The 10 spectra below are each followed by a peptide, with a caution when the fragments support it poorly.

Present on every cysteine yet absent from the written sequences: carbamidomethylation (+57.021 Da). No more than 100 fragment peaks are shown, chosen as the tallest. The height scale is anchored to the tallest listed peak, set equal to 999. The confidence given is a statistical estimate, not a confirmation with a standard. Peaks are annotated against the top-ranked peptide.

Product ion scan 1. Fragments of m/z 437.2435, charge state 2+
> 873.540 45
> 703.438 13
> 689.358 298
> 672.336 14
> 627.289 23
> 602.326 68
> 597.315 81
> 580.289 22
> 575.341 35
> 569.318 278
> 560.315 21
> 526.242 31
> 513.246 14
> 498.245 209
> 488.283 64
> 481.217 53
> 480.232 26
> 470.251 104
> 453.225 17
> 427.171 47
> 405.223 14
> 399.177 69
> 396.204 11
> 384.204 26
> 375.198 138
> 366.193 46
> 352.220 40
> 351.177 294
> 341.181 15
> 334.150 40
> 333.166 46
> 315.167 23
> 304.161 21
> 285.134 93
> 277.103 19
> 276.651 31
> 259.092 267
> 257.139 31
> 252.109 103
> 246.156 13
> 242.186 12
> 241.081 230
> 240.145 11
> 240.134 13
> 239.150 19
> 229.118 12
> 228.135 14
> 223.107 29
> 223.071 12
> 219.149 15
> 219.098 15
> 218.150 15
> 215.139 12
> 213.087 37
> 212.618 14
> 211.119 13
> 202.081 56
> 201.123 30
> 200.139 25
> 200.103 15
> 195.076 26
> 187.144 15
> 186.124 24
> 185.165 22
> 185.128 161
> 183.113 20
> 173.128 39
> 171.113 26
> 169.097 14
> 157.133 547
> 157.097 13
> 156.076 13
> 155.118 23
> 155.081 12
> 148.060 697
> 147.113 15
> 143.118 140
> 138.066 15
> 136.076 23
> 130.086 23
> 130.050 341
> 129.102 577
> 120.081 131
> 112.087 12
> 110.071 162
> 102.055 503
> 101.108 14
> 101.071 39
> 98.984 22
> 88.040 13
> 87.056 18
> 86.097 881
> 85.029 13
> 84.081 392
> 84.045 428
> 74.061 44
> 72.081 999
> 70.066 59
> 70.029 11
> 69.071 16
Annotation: 148.06 = y1 +E, 304.16 = y2 +R, 375.20 = y3 +A, 488.28 = y4 +I, 602.33 = y5 +N, 689.36 = y6 +S, 185.13 = b2 +AL, 130.05 = y1-H2O, 672.34 = y6-NH3, 157.13 = a2, 315.17 = LSN internal, 84.05 = imm(E-H2O), 86.10 = imm(L/I), 87.06 = imm(N), 102.06 = imm(E), 112.09 = imm(R-NH3)
Proposed sequence: ALSNIARE
How sure: fairly confident, 95%
Modifications: none
Protein's organism: Homo sapiens

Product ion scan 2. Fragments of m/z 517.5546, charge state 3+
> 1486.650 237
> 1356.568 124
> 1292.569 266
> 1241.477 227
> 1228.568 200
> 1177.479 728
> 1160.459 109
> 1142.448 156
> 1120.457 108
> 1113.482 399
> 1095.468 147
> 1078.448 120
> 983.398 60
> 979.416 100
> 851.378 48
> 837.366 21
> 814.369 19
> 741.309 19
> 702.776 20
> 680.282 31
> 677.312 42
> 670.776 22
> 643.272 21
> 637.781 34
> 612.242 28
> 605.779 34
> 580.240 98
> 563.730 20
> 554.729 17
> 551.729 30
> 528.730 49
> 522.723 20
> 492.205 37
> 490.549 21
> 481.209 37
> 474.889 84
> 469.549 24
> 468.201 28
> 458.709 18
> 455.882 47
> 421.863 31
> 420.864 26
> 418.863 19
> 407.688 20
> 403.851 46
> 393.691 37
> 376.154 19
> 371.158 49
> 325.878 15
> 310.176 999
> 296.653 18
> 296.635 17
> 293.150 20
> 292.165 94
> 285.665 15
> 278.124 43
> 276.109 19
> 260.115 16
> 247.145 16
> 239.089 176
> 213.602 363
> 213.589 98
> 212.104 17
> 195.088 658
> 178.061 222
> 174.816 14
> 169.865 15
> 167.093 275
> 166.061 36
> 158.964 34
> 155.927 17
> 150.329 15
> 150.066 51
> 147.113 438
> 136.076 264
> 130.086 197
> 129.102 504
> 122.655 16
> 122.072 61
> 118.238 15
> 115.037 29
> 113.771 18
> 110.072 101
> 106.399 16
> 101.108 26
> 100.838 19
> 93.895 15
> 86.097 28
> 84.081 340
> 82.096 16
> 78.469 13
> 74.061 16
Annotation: none made
Proposed sequence: unassigned

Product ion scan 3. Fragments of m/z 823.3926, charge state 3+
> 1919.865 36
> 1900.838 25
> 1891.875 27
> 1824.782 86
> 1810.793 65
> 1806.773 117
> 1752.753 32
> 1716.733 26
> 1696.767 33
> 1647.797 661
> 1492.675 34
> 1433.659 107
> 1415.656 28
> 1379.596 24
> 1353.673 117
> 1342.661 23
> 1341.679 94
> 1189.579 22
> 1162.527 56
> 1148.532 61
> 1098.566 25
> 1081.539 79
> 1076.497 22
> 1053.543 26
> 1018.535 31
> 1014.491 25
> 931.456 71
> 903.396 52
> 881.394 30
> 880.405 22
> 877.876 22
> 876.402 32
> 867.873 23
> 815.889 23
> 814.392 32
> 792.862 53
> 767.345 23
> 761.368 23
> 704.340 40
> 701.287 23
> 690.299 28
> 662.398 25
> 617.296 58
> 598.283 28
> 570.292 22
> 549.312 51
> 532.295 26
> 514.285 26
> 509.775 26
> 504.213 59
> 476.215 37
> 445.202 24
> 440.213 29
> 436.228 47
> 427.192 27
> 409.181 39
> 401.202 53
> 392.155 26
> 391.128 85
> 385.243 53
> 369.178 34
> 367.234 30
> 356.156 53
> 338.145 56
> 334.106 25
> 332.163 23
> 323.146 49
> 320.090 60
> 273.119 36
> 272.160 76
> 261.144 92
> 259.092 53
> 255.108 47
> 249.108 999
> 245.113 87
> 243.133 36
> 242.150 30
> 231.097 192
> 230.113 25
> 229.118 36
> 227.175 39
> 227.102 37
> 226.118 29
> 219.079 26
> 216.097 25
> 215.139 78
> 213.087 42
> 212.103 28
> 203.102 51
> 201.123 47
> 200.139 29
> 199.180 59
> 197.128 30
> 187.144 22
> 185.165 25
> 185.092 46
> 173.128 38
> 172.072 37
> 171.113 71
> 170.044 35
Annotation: 249.11 = y2 +TE, 532.30 = y5 +LGI, 172.07 = b2 +GN, 273.12 = b3 +T, 445.20 = b5 +TA, 1162.53 = b11, 1433.66 = b14 +GTI, 1752.75 = b17 +GDM[+15.9949], 231.10 = y2-H2O, 401.20 = y4-H2O, 514.29 = y5-H2O, 255.11 = b3-H2O, 356.16 = b4-H2O, 427.19 = b5-H2O, 598.28 = b7-NH3, 1415.66 = b14-H2O, 867.87 = b17-H2O++, 1806.77 = b18-NH3, 903.40 = b18-H2O++, 1919.87 = b19-NH3, 212.10 = TAG-H2O internal, 230.11 = TAG internal, 242.15 = AGL internal, 272.16 = GTI internal, 320.09 = GDM[+15.9949] internal, 332.16 = M[+15.9949]AI internal, 334.11 = DM[+15.9949]A internal, 385.24 = LGIT internal, 391.13 = GDM[+15.9949]A internal
Proposed sequence: GNTTAGLDM[+15.9949]REGTIGDM[+15.9949]AILGITE
How sure: fairly confident, 90%
Modifications: oxidation on M9 and oxidation on M17
Protein's organism: Homo sapiens

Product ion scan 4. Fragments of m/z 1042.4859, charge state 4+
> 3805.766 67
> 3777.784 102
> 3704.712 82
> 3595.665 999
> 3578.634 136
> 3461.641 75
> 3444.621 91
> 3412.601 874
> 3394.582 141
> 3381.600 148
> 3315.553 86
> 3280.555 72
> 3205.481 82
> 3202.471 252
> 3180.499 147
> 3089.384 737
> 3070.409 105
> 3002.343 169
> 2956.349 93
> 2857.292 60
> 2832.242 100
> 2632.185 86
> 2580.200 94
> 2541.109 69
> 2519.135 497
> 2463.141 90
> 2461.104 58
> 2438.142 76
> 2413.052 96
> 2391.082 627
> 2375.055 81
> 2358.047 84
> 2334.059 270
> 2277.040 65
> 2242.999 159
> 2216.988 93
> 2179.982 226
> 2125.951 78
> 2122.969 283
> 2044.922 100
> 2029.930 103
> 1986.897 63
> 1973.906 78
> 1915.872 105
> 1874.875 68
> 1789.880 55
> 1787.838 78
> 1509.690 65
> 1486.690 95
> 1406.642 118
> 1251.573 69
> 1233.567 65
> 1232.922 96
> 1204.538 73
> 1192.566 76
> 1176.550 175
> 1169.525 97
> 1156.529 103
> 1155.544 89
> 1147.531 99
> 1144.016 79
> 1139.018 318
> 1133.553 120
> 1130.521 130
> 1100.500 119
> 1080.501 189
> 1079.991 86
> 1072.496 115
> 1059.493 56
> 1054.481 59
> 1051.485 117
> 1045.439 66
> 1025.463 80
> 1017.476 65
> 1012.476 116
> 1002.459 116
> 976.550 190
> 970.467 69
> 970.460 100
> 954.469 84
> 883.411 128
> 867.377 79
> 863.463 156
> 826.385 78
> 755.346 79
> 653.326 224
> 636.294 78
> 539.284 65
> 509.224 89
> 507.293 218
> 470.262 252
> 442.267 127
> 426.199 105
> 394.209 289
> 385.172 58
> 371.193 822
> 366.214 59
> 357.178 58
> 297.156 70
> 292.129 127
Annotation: none made
Proposed sequence: unassigned

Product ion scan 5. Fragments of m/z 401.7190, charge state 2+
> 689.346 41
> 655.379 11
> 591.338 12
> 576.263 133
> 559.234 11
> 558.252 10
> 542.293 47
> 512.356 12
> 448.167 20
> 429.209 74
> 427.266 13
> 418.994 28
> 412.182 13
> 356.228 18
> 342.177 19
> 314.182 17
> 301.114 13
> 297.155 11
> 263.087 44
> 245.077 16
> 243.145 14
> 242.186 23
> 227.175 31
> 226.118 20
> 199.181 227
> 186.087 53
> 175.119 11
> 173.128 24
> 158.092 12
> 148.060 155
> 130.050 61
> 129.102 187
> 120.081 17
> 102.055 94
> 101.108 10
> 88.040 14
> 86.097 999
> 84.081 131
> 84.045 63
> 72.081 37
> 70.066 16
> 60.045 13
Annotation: 148.06 = y1 +E, 263.09 = y2 +D, 448.17 = y4 +NA, 576.26 = y5 +K, 689.35 = y6 +L, 227.18 = b2 +LL, 655.38 = b6, 130.05 = y1-H2O, 245.08 = y2-H2O, 558.25 = y5-H2O, 559.23 = y5-NH3, 199.18 = a2, 158.09 = NA-CO internal, 186.09 = NA internal, 242.19 = LK internal, 243.15 = KN internal, 301.11 = NAD internal, 314.18 = KNA internal, 356.23 = LKN internal, 427.27 = LKNA internal, 429.21 = KNAD internal, 84.05 = imm(E-H2O), 84.08 = imm(K-NH3), 86.10 = imm(L/I), 88.04 = imm(D), 101.11 = imm(K), 102.06 = imm(E)
Proposed sequence: LLKNADE
How sure: fairly confident, 90%
Modifications: none
Protein's organism: Homo sapiens

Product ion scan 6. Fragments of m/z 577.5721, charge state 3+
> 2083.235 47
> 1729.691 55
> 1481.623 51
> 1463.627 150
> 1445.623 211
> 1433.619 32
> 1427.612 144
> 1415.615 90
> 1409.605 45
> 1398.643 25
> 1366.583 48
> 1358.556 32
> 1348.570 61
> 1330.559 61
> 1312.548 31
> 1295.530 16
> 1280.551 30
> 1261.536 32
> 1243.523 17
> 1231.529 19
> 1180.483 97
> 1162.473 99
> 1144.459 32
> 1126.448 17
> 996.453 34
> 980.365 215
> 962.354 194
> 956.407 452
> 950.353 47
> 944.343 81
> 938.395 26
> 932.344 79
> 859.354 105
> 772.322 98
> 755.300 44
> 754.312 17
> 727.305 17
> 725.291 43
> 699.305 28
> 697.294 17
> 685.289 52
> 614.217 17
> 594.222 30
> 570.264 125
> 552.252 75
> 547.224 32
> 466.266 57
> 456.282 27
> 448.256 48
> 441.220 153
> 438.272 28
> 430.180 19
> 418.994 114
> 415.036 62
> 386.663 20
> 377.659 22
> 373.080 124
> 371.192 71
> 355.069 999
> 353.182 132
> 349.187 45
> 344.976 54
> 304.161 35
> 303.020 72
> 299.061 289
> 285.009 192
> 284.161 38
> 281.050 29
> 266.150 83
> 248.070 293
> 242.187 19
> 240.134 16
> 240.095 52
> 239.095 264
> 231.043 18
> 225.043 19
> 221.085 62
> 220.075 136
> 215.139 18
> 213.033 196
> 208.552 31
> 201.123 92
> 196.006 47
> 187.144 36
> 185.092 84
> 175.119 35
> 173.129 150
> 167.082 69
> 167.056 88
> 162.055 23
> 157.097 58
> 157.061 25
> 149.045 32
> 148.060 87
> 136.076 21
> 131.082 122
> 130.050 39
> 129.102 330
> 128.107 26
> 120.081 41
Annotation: none made
Proposed sequence: no reliable match

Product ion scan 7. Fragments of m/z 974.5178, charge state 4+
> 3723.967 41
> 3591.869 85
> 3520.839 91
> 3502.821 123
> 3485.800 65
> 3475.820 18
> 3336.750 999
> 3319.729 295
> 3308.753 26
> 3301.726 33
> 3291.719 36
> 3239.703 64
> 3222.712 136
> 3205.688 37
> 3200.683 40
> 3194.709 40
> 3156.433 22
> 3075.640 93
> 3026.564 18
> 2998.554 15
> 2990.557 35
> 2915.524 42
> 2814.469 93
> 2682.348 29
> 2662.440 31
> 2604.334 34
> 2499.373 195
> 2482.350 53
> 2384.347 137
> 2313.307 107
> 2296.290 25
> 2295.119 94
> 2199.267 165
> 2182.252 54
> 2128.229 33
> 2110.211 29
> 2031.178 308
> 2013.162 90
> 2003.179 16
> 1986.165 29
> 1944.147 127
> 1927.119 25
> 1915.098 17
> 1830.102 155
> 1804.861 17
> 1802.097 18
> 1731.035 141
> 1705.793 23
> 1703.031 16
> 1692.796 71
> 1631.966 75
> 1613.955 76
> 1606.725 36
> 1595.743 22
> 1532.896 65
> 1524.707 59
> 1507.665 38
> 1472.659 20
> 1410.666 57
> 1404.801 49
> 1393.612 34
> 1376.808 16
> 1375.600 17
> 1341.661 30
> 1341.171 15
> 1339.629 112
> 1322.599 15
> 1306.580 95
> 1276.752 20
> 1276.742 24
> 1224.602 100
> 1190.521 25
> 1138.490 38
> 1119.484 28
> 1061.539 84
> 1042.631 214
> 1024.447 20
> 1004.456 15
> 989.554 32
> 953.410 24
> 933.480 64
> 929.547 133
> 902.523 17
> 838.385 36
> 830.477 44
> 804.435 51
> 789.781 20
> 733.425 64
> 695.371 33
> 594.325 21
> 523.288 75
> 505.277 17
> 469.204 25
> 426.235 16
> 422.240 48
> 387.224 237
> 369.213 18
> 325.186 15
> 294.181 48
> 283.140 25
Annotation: none made
Proposed sequence: none found

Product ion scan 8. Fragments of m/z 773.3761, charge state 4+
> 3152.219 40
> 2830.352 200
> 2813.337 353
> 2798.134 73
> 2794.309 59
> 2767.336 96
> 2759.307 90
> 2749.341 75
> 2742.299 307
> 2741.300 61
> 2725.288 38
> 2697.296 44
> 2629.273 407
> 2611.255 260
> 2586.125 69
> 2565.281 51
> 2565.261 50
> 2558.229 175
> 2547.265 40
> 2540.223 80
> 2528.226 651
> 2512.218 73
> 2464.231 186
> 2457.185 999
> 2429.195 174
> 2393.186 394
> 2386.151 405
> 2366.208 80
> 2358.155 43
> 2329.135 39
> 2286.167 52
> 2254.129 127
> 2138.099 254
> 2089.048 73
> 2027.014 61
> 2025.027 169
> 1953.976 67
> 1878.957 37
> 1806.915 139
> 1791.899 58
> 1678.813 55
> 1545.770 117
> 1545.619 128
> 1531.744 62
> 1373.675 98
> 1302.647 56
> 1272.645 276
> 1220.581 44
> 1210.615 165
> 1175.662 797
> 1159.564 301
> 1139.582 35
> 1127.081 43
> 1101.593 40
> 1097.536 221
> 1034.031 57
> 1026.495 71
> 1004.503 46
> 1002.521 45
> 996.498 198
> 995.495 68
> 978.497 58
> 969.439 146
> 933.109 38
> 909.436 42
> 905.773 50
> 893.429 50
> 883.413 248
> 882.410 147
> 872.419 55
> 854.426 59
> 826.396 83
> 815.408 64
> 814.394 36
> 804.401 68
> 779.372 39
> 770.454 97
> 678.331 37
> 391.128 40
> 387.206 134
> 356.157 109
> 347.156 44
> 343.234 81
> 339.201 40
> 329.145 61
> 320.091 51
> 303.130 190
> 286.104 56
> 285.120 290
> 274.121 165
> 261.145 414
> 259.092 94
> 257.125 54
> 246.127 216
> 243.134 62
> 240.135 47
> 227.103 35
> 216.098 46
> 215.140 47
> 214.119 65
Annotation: 261.15 = y2 +LE, 1791.90 = y16, 1034.03 = y18++ +KF, 2138.10 = y19 +A, 303.13 = b3 +SNT, 2759.31 = b25, 2830.35 = b26 +A, 243.13 = y2-H2O, 285.12 = b3-H2O, 286.10 = b3-NH3, 356.16 = b4-H2O, 2741.30 = b25-H2O, 2742.30 = b25-NH3, 2813.34 = b26-NH3, 320.09 = GM[+15.9949]D internal, 391.13 = AGM[+15.9949]D internal
Proposed sequence: SNTAGM[+15.9949]DIFAKFSAYIKNSRPEANEALE
How sure: tentative, 60%
Other possibilities: other - tentative, 40%

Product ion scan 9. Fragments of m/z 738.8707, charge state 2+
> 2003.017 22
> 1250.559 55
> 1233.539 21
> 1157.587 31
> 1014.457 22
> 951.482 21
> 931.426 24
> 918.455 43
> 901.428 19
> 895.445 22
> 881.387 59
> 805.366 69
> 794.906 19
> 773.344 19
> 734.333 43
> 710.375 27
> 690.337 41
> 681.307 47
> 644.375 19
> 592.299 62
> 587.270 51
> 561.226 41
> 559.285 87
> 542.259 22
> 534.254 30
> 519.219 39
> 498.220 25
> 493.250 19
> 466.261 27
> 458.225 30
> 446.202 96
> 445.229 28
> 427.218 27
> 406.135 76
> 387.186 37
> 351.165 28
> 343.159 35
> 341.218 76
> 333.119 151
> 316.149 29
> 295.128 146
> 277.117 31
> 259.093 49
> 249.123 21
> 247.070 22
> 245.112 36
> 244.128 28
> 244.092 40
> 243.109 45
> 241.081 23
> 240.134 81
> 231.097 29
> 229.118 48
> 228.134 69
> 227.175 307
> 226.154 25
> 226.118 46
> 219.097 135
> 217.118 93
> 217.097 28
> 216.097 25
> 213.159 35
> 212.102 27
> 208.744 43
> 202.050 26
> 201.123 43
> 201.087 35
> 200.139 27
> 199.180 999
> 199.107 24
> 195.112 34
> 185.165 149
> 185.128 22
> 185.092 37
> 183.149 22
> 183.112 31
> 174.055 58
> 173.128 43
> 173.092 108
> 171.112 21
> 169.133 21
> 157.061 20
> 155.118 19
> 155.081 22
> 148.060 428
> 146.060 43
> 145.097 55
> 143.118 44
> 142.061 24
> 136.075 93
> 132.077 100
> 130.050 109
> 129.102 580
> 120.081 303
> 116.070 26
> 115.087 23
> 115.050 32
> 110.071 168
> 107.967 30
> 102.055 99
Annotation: none made
Proposed sequence: no confident match

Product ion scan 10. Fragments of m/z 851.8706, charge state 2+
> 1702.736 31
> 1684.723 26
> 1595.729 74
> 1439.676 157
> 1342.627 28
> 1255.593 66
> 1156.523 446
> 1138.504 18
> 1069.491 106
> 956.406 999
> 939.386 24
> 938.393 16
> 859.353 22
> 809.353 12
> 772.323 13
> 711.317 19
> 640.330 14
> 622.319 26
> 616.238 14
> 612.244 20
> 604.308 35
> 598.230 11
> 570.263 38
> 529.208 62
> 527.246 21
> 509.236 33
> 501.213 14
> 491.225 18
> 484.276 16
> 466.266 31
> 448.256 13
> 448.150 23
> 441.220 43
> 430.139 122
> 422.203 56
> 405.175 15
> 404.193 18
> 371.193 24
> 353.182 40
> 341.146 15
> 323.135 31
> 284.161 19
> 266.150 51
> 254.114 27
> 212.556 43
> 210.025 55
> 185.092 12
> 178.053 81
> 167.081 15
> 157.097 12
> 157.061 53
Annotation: none made
Proposed sequence: unknown

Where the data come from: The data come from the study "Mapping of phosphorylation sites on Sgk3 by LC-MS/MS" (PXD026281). Sample origin: Homo sapiens. The study maps phosphorylation sites on recombinant human Sgk3 kinase purified from two expression hosts, insect Sf9 cells and human HEK 293T cells, to check stimulation loop, turn motif and hydrophobic motif phosphorylation. Each purified protein was digested with GluC and analysed by LC-MS/MS. Affinity- and ion-exchange-purified Sgk3 was reduced, alkylated with iodoacetamide, digested with GluC in urea/ammonium bicarbonate, and desalted on C18 stagetips. Nano-LC on a C18 column with a 60 min gradient, then data-dependent HCD on a Q Exactive HF or HF-X. Enzymatic digestion was performed using Glu-C. The software merged each recognised isotope cluster into one peak at charge 1.